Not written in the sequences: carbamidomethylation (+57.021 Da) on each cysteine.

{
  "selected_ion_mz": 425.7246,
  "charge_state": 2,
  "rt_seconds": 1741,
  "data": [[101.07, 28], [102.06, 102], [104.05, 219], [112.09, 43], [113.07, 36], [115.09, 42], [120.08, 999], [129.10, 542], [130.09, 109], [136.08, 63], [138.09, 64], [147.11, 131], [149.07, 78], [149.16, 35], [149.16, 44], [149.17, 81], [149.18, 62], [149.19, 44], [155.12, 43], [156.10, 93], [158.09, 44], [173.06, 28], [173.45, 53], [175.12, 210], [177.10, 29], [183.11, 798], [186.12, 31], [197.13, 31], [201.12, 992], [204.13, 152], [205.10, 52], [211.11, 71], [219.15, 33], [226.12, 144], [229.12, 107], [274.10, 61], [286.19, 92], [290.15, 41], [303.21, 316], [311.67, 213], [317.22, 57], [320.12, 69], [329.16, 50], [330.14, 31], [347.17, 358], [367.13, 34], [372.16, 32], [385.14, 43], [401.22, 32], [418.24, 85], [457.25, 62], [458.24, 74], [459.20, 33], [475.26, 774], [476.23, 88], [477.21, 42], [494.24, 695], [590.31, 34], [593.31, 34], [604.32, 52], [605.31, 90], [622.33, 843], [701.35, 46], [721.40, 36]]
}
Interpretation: EVFGDRK
Est. probability: 0.99
Chemical formula: C37H59N11O12
Mass error: +0.2 ppm
Share of listed intensity explained: 61%
Bonds covered: 6 of 6
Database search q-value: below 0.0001
Organism: Fusobacterium nucleatum
Order taken from the database: none
Annotated peaks:
m/z 147.11: y1
m/z 303.21: y2
m/z 418.24: y3
m/z 475.26: y4
m/z 622.33: y5
m/z 311.67: y5^2
m/z 721.40: y6
m/z 229.12: b2
m/z 129.10: y1-H2O
m/z 130.09: y1-NH3
m/z 286.19: y2-NH3
m/z 401.22: y3-NH3
m/z 457.25: y4-H2O
m/z 458.24: y4-NH3
m/z 604.32: y5-H2O
m/z 605.31: y5-NH3
m/z 211.11: b2-H2O
m/z 102.06: a1
m/z 201.12: a2
m/z 173.06: internal GD
m/z 177.10: internal FG-CO
m/z 205.10: internal FG
m/z 320.12: internal FGD
m/z 329.16: internal GDR
m/z 476.23: internal FGDR
m/z 112.09: imm. R-NH3
m/z 120.08: imm. F

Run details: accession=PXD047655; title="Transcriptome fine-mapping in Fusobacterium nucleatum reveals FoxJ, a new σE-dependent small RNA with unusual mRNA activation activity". Material from Fusobacterium nucleatum subsp. nucleatum ATCC 23726 was analysed. Protease for the digest: trypsin. Mass spectrometer: Orbitrap Fusion. Fragmentation method: HCD.